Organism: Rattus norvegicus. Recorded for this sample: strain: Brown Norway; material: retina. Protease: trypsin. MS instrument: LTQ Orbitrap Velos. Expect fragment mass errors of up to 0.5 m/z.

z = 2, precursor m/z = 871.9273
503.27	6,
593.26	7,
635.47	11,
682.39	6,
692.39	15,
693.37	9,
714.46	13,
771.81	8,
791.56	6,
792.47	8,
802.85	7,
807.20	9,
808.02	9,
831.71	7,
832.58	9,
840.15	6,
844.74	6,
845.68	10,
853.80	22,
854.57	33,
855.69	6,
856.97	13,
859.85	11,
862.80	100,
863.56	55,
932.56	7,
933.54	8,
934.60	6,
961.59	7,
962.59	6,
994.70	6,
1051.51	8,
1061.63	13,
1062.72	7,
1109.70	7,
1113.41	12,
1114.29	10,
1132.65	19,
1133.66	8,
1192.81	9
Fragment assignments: y4 = 503.27; y7 = 832.58; y8 = 933.54; y9 = 1061.63; y10 = 1132.65; y11 2+ = 635.47; y13 2+ = 714.46; b6 = 682.39; b5-H2O = 593.26; b7-H2O = 792.47; b10-H2O = 1109.70; precursor-H2O 2+ = 862.80; y8 iso1 = 934.60; y9 iso1 = 1062.72; y10 iso1 = 1133.66
Interpretation: EWGTHAQTSQ[Deamidated]IQSIR
Certainty: moderate, 65%
Other contenders: EWGTHAQ[Deamidated]TSQIQSIR [very weak, 15%]; EWGTHAQTSQIQ[Deamidated]SIR [very weak, 10%]
The peaks do not settle the modification site.
Source protein: Beta-crystallin A3 (Cryba1, P14881) | Protein's organism: Rattus norvegicus | Observed mass: 1741.840 Da